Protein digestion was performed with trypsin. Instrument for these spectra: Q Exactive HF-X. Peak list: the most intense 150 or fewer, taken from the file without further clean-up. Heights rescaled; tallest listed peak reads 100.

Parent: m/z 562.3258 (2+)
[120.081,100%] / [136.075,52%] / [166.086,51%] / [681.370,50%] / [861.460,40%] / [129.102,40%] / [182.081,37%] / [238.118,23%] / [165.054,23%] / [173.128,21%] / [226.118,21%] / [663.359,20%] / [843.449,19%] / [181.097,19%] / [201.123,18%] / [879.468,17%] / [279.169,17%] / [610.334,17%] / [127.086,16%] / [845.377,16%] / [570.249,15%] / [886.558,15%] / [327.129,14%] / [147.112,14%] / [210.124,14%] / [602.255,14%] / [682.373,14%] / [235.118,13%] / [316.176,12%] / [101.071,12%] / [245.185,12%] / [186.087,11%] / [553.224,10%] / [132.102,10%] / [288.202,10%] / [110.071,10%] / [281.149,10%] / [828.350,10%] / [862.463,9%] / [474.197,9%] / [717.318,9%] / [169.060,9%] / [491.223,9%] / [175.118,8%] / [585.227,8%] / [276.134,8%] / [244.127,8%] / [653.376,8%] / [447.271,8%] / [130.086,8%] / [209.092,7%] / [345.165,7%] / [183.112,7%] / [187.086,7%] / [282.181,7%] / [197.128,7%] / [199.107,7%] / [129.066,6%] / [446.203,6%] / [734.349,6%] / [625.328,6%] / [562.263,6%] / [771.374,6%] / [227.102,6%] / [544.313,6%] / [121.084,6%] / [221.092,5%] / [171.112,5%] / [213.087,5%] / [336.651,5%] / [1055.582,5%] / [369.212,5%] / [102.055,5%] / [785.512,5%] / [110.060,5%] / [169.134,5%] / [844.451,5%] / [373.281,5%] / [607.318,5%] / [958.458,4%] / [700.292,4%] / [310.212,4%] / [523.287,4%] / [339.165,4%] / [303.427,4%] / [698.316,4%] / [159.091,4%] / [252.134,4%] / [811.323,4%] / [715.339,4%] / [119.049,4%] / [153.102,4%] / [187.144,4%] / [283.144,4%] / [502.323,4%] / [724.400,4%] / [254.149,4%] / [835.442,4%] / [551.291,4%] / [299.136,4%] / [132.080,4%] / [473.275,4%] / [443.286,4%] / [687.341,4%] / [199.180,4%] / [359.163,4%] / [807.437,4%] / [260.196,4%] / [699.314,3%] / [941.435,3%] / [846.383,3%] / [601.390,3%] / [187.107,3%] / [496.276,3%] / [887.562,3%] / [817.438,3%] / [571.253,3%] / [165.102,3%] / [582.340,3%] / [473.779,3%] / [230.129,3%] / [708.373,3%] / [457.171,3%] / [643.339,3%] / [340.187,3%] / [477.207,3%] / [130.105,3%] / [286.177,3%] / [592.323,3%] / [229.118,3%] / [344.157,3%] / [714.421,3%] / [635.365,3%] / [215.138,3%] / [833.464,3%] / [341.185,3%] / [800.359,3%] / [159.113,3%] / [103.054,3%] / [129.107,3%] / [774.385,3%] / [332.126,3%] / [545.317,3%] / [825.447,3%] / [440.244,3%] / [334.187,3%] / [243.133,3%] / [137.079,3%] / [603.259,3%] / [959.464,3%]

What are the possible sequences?
HPVLYAPTIL
ID confidence: near certain, 99%

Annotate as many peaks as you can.
110.071: H immonium
132.102: y1
136.075: Y immonium
137.079: Y immonium M+1
235.118: b2
245.185: y2
310.212: internal PVL
316.176: b3-18
334.187: b3
341.185: b6^2+
440.244: b8^2+
443.286: y4
447.271: b4
473.275: internal PVLY
544.313: internal PVLYA
545.317: internal PVLYA M+1
582.340: a5
592.323: b5-18
610.334: b5
653.376: a6
663.359: b6-18
681.370: b6
682.373: b6 M+1
861.460: b8-18
862.463: b8-18 M+1
879.468: b8